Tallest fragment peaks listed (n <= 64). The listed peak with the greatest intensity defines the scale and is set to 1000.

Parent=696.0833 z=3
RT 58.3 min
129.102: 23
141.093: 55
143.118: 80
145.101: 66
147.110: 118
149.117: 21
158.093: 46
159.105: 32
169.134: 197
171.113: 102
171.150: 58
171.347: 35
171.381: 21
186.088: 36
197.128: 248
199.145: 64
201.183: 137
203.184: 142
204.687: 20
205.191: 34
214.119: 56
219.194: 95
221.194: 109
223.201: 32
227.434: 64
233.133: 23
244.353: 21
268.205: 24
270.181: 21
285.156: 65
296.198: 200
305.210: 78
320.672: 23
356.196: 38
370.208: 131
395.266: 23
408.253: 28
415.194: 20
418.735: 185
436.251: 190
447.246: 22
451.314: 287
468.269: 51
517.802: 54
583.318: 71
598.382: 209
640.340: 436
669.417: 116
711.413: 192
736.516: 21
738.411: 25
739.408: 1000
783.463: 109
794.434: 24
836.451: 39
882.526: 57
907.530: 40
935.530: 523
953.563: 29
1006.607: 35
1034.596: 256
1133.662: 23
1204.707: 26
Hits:
#1 (+304.21)-MFGVPVVVAVNAFK(+304.21) [99%]
Modifications: an iTRAQ 8-plex tag on the N-terminus and an iTRAQ 8-plex tag on K14
Molecular formula: C85[13C]14H160N22[15N]2O22S
Share of listed intensity explained: 73%
Identified fragments: {"y1+": 451.314, "y2+": 598.382, "y3+": 669.417, "y4+": 783.463, "y5+": 882.526, "y6+": 953.563, "b1+": 436.251, "b2+": 583.318, "b3+": 640.340, "b4+": 739.408, "b5+": 836.451, "b6+": 935.530, "b7+": 1034.596, "b8+": 1133.662, "b9+": 1204.707, "a1+": 408.253, "a4+": 711.413, "a6+": 907.530, "int VA-CO": 143.118, "int NA-CO": 158.093, "int VP-CO": 169.134, "int VA": 171.113, "int NA": 186.088, "int VP": 197.128, "int VV": 199.145, "int VN": 214.119, "int VVA": 270.181, "int AVN": 285.156, "int VPV": 296.198, "int VPVV": 395.266, "cleaved tag": 305.210}

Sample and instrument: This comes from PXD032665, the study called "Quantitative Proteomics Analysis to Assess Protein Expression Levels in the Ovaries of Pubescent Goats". The specimen is from Capra hircus. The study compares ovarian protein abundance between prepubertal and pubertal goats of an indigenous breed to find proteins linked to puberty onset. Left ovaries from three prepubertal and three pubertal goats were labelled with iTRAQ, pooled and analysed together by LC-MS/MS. Conditions of this sample: strain: Anhui white goat; material: ovary; itraq mix: prepubertal and pubertal ovaries. The proteins were cleaved with trypsin. MS/MS acquired on Q Exactive HF.